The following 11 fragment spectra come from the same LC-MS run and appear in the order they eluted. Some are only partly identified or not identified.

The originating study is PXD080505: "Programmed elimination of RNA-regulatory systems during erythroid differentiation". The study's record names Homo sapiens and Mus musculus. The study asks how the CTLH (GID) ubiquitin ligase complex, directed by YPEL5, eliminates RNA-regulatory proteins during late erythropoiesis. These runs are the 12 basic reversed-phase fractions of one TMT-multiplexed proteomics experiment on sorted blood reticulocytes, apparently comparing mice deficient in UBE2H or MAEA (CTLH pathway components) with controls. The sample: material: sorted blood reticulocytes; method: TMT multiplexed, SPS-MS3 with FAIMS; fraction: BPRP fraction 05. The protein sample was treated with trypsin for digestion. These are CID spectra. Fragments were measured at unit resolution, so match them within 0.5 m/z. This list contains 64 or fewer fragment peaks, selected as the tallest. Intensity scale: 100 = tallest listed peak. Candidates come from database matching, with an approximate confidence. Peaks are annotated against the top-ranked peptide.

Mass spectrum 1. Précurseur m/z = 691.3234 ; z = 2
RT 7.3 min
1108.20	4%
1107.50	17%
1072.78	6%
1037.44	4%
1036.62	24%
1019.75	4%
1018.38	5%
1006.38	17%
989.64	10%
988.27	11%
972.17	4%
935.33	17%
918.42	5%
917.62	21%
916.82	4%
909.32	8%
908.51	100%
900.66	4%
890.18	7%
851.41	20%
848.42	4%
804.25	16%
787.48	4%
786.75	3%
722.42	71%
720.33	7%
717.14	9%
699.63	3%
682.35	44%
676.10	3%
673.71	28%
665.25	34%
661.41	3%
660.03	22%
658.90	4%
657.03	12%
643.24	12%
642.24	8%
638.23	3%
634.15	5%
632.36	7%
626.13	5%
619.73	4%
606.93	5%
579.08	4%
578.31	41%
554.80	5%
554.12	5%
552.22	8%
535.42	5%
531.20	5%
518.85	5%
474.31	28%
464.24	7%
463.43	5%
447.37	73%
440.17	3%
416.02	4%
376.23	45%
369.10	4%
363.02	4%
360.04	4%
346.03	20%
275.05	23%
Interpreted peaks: 908.51 (y7); 447.37 (y2); 722.42 (y5); 376.23 (y1); 682.35 (p-18(2+)); 578.31 (y3); 665.25 (y4); 474.31 (b4); 1036.62 (y8); 275.05 (b2); 851.41 (y6); 346.03 (b3); 1006.38 (b10); 1107.50 (y9); 935.33 (b9); 804.25 (b8); 643.24 (b6-17); 988.27 (b10-18); 717.14 (b7); 642.24 (b6-18); 909.32 (y7 M+1); 518.85 (y8(2+)); 531.20 (b5); 1037.44 (y8 M+1)
Top candidate: NC[Carbamidomethyl]AQGEGSMAK[TMT6plex]
Confidence: 0.99

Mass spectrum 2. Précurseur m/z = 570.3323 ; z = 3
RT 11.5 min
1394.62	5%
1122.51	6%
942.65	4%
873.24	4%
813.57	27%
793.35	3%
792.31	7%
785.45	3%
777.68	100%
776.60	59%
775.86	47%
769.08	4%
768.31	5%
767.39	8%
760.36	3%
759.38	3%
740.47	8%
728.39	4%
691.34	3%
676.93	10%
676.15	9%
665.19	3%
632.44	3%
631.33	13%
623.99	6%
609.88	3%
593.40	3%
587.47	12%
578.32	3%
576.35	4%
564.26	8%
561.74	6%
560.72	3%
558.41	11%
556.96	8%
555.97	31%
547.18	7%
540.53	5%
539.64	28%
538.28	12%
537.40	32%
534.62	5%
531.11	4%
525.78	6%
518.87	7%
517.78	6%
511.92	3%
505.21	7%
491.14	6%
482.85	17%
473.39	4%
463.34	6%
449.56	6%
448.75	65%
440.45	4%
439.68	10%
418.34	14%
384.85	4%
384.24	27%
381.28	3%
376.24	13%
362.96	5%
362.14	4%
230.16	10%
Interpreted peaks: no ion series assigned
Top candidate: no confident match

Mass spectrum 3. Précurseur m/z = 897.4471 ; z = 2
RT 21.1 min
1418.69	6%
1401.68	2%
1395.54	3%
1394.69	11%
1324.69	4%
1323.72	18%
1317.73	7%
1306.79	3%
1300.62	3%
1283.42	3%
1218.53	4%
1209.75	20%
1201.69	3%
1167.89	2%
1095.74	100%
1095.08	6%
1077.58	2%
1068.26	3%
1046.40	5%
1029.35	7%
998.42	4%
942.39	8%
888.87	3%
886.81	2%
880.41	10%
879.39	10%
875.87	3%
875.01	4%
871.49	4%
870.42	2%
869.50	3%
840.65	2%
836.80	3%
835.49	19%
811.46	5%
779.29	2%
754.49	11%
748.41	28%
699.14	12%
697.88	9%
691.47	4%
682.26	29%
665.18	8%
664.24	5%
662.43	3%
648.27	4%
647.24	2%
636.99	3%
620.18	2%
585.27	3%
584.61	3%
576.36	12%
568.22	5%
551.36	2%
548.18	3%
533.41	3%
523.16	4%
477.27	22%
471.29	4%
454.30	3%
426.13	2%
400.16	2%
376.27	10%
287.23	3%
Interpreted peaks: 1095.74 (y8); 682.26 (b7-17); 748.41 (y5); 477.27 (y2); 1209.75 (y9); 835.49 (y6); 1323.72 (y10); 699.14 (b7); 576.36 (y3); 1394.69 (y11); 754.49 (y12(2+)); 376.27 (y1); 697.88 (y11(2+)); 942.39 (b9-17); 1317.73 (b13); 1029.35 (b10-17); 1418.69 (b14); 811.46 (y13(2+)); 568.22 (b6-17); 1046.40 (b10); 471.29 (b5); 1218.53 (b12); 691.47 (y4); 998.42 (y7); 1324.69 (y10 M+1); 1300.62 (b13-17); 454.30 (b5-17); 287.23 (b3); 585.27 (b6); 662.43 (y10(2+)); 1395.54 (y11 M+1); 1306.79 (y10-17); 1077.58 (y8-18); 779.29 (b8-17); 1401.68 (b14-17); 400.16 (b4)
Top candidate: DGNLANNPYSGDVTK[TMT6plex]
Confidence: 0.99

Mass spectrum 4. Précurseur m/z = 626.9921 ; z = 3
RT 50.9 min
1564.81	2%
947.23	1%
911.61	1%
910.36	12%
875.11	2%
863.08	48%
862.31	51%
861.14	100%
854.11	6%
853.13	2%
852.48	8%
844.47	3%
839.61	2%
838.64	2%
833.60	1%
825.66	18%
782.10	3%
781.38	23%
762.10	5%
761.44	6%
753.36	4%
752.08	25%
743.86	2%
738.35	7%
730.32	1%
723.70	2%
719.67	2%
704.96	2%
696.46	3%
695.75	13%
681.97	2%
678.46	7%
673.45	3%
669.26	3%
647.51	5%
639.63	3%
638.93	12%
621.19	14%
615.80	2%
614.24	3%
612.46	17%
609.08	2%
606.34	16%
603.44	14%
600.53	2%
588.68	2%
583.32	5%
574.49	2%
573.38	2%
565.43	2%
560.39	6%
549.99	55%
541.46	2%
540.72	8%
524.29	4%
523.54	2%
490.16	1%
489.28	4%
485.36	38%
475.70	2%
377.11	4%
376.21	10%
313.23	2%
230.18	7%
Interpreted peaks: 549.99 (y7(2+)); 485.36 (y6(2+)); 752.08 (y10(2+)); 781.38 (b4); 603.44 (y3); 621.19 (p-18(3+)); 695.75 (b9(2+)); 910.36 (b5); 638.93 (b8(2+)); 376.21 (y1); 540.72 (y7-18(2+)); 678.46 (y9(2+)); 489.28 (y2); 524.29 (b2); 753.36 (a4); 669.26 (y9-18(2+)); 614.24 (y8(2+)); 490.16 (y2 M+1)
Top candidate: [TMT6plex]-FFQEENTENLK[TMT6plex] and a sodium ion in place of a proton (+21.982 Da), position not fixed by the fragments
Confidence: 0.90

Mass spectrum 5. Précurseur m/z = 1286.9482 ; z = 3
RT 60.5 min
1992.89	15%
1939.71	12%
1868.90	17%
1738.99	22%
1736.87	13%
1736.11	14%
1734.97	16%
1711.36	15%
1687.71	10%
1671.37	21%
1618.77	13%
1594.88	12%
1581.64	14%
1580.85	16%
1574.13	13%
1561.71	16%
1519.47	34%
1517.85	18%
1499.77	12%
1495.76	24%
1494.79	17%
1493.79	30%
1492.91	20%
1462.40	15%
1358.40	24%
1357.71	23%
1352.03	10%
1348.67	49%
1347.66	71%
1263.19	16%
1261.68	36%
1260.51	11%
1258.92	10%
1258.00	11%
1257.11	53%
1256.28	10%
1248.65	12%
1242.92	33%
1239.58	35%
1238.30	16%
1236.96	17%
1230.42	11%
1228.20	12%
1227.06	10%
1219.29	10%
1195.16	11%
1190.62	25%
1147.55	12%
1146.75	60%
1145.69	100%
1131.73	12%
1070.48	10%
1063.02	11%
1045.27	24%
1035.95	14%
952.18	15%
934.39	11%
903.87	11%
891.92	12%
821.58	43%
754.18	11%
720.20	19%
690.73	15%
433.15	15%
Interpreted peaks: 1145.69 (y9); 1347.66 (y11); 1146.75 (y9 M+1); 1348.67 (y11 M+1); 821.58 (y6); 1519.47 (b27(2+)); 1493.79 (b11); 1357.71 (b24(2+)); 1738.99 (b14); 1517.85 (y13); 1494.79 (b11 M+1); 1734.97 (y15); 1580.85 (b12); 433.15 (y2); 690.73 (b10(2+)); 952.18 (y17-18(2+)); 1736.11 (y15 M+1); 1499.77 (y13-18); 1260.51 (y10); 1063.02 (b18(2+)); 903.87 (y16(2+)); 934.39 (b15(2+) or y7)
Top candidate: STSENK[TMT6plex]EEDMLSGTEADAGC[Carbamidomethyl]GLSDPNLTLSSGK[TMT6plex]
Confidence: 0.90

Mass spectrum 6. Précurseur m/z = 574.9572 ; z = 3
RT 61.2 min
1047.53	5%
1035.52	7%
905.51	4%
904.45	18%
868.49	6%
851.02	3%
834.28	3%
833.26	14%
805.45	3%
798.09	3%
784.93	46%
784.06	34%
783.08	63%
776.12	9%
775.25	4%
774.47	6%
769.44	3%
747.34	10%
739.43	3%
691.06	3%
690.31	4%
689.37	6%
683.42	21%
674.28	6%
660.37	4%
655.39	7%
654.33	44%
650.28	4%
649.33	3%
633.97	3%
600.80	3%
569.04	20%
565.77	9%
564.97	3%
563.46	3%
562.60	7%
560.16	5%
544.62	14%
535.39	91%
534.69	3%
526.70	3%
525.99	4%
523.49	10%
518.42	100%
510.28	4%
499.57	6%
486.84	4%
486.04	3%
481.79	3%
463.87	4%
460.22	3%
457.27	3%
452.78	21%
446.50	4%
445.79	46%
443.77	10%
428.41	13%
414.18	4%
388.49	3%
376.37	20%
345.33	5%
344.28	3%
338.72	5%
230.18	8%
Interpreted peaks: 535.39 (b7(2+)); 445.79 (y5(2+)); 654.33 (y3); 569.04 (p-18(3+)); 376.37 (y1); 544.62 (b3); 833.26 (b5); 523.49 (y2); 655.39 (y3 M+1); 774.47 (y4-17); 633.97 (y8(2+)); 834.28 (b5 M+1); 457.27 (b2); 344.28 (b1)
Top candidate: [TMT6plex]-NISC[Carbamidomethyl]EVDMFK[TMT6plex] plus a sodium ion in place of a proton (+21.982 Da), site not determined
Confidence: 0.90

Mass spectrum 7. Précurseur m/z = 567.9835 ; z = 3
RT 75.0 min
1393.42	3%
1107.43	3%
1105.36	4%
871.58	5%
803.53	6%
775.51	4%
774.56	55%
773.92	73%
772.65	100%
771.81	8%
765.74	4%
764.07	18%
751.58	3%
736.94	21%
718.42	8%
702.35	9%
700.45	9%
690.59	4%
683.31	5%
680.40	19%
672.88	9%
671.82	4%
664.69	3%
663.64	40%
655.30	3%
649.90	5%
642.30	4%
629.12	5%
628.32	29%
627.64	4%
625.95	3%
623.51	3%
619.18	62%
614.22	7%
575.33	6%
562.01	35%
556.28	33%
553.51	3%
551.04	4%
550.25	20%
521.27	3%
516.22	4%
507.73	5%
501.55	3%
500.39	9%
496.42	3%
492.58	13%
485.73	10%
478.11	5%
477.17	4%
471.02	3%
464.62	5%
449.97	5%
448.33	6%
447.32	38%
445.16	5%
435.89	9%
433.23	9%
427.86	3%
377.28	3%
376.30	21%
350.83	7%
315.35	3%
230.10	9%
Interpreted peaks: 619.18 (b9-18(2+)); 774.56 (b5); 663.64 (b10(2+)); 447.32 (y2); 562.01 (p-18(3+)); 628.32 (b9(2+)); 376.30 (y1); 550.25 (y8(2+)); 680.40 (y10(2+)); 575.33 (y3); 448.33 (y2 M+1); 775.51 (b5 M+1); 521.27 (y7(2+)); 377.28 (y1 M+1); 315.35 (a1); 623.51 (y9(2+))
Top candidate: [TMT6plex]-LNFGLAMEQAK[TMT6plex] with a sodium ion in place of a proton (+21.982 Da); the site is not settled
Confidence: 0.85
Other candidates: [TMT6plex]-FPDEK[TMT6plex]AAYFR - 0.05; [TMT6plex]-TDEPVRAEQAK[TMT6plex] - 0.05
More than one sequence is compatible with the scan.

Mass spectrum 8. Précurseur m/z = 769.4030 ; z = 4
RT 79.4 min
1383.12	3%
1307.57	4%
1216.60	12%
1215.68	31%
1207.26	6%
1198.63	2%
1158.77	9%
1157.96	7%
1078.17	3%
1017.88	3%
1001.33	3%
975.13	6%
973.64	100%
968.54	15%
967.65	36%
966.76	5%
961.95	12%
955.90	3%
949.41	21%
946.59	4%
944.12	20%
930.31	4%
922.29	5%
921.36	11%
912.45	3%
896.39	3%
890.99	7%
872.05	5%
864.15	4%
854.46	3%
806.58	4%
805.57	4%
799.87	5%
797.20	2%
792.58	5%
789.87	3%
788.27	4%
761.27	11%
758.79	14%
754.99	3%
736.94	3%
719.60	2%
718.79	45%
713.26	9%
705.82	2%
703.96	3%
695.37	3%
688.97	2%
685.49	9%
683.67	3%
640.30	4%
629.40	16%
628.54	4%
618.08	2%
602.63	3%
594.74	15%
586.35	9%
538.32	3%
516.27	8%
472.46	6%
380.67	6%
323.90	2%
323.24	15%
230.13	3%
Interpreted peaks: no ion series assigned
Top candidate: not identified

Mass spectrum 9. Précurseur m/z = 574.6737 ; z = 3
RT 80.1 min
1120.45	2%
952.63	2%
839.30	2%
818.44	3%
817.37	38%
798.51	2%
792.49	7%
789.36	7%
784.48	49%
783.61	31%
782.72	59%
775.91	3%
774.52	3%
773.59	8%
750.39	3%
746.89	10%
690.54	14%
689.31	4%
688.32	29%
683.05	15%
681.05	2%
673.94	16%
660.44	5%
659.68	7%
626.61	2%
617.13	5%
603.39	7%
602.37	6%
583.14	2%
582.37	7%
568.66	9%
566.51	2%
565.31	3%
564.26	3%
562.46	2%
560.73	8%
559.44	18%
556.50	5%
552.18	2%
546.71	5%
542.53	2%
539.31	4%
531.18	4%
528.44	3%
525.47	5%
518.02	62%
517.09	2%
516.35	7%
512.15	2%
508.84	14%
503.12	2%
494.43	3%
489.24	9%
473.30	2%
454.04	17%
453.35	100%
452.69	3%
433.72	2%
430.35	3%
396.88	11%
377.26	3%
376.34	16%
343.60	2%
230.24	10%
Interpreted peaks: no ion series assigned
Top candidate: unknown

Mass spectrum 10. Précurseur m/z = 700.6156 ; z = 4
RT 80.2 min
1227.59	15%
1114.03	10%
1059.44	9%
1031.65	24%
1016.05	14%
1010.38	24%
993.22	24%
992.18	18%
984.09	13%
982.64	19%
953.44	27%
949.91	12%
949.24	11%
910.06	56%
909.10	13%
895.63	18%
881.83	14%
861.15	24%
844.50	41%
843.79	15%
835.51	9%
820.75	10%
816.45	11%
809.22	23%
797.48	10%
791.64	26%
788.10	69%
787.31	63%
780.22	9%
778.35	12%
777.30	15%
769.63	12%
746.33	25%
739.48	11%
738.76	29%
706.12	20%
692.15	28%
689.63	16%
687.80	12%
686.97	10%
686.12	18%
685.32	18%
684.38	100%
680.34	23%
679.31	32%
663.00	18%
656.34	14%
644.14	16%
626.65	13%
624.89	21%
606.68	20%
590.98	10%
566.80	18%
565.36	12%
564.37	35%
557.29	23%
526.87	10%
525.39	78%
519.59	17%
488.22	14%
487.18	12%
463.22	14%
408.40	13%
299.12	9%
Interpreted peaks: no ion series assigned
Top candidate: unassigned

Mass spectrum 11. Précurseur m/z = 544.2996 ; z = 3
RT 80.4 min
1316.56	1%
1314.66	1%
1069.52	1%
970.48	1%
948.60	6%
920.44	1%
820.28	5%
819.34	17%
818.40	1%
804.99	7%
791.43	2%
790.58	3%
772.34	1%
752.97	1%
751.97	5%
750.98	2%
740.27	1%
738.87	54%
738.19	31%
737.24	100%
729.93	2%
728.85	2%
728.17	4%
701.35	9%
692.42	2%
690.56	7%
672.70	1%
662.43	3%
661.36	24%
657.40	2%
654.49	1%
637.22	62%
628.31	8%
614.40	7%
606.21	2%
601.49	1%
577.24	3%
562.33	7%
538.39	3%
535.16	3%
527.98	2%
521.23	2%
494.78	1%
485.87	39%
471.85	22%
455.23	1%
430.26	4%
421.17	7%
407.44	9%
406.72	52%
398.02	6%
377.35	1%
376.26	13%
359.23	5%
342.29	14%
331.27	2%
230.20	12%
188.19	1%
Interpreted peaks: 637.22 (y8(2+)); 406.72 (y4(2+)); 485.87 (b6(2+)); 661.36 (y3); 819.34 (b5); 376.26 (y1); 690.56 (b4); 562.33 (y2); 359.23 (b1); 820.28 (b5 M+1); 430.26 (b2); 577.24 (b3); 535.16 (b7(2+)); 538.39 (p-18(3+)); 662.43 (y3 M+1); 1069.52 (b7); 377.35 (y1 M+1); 970.48 (b6)
Top candidate: [TMT6plex]-EAFLEEVWK[TMT6plex] with a sodium ion in place of a proton (+21.982 Da); the site is not settled
Confidence: 0.90